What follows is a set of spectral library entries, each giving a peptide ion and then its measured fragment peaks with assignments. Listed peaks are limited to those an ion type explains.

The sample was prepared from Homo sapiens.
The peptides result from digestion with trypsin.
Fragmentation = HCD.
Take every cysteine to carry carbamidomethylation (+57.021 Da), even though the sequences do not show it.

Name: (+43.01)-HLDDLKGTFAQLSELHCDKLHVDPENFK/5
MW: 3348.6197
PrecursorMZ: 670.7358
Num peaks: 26
120.081 29 immonium F
129.102 76 y1-18
130.086 13 y1-17
147.113 15 y1
153.077 26 a1
181.072 24 b1
200.103 11 internal AQ
223.155 10 internal LH-28
251.150 19 internal LH
294.157 8 b2
294.181 12 y2
341.145 13 internal PEN
344.145 12 internal LDD
408.224 14 y3
493.239 10 y8^2
524.209 22 b4
546.927 8 y13^3
547.260 13 y13^3 isotope
634.318 100 y5
637.292 12 b5
749.345 19 y6
751.359 16 y12^2
819.888 20 y13^2
848.414 22 y7
984.466 17 y16^2
1041.007 13 y17^2
Reliability: 0.99

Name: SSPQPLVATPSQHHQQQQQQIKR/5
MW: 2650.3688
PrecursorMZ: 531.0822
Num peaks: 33
147.076 44 a2
171.113 15 internal VA
175.071 28 b2
175.119 37 y1
183.149 39 internal PL-28
198.124 21 internal PQ-28
211.144 38 internal PL
226.118 90 internal PQ
310.212 21 internal PLV
381.249 14 internal PLVA
400.183 20 b4
416.298 13 y3
436.255 27 internal PQPL
497.235 22 b5
535.323 22 internal PQPLV
544.356 25 y4
558.623 16 y13^3
590.974 100 y14^3
606.361 18 internal PQPLVA
610.318 17 b6
624.658 18 y15^3
661.357 26 y10^2
672.414 23 y5
729.887 21 y11^2
800.472 17 y6
837.432 24 y13^2
837.933 28 y13^2 isotope
885.958 69 y14^2
928.532 16 y7
936.482 16 y15^2
972.000 14 y16^2
1056.590 15 y8
1184.648 13 y9
Reliability: 0.99